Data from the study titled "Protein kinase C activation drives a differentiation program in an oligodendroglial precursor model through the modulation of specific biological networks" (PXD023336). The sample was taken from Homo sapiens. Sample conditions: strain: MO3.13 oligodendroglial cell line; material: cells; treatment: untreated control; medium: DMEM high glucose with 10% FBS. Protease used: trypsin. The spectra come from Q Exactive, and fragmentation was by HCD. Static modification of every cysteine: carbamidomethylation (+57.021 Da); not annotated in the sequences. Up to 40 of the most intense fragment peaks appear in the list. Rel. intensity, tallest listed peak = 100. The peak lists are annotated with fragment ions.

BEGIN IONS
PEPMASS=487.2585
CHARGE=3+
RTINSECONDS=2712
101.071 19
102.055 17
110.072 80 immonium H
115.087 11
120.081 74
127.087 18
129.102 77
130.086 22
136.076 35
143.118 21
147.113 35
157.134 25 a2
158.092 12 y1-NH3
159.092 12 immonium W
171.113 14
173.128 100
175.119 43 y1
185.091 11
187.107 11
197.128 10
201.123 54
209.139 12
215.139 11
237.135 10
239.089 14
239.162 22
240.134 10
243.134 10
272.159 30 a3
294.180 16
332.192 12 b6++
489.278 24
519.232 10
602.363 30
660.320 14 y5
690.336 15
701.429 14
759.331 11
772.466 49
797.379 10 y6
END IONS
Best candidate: LADIIHHWNANR
Assignment confidence: possible